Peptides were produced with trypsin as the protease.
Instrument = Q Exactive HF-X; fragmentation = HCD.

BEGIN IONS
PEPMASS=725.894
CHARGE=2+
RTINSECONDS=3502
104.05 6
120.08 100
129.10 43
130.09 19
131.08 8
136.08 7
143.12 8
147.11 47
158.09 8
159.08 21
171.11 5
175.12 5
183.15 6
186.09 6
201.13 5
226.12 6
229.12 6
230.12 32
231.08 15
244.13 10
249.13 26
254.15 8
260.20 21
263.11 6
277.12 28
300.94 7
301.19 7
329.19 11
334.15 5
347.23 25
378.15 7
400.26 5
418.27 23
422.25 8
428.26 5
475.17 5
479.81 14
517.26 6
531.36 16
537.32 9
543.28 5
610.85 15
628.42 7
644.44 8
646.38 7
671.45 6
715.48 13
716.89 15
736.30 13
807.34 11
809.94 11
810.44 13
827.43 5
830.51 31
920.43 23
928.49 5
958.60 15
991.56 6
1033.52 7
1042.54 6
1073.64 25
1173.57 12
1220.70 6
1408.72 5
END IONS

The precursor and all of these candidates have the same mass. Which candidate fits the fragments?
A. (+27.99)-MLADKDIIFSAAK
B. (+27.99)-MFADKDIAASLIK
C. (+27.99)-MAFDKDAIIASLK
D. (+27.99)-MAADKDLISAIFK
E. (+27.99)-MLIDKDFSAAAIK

Option C. Matched ions (b and y): 3 for A, 13 for B, 22 for C, 5 for D and 3 for E.

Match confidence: 85%
Assignments: 147.11 y1 +K | 260.20 y2 +L | 347.23 y3 +S | 418.27 y4 +A | 531.36 y5 +I | 644.44 y6 +I | 715.48 y7 +A | 830.51 y8 +D | 958.60 y9 +K | 479.81 y9 2+ | 1073.64 y10 +D | 537.32 y10 2+ | 1220.70 y11 +F | 610.85 y11 2+ | 646.38 y12 2+ +A | 231.08 b2 +(+27.99)-MA | 378.15 b3 +F | 736.30 b6 +DKD | 807.34 b7 +A | 920.43 b8 +I | 1033.52 b9 +I | 517.26 b9 2+ | 129.10 y1-H2O | 130.09 y1-NH3 | 400.26 y4-H2O | 475.17 b4-H2O | 1173.57 b11-H2O | 716.89 precursor-H2O 2+ | 131.08 int AS-CO | 159.08 int AS | 201.13 int SL | 244.13 int DK | 263.11 int FD | 334.15 int AFD | 428.26 int KDAI | 104.05 immonium M | 120.08 immonium F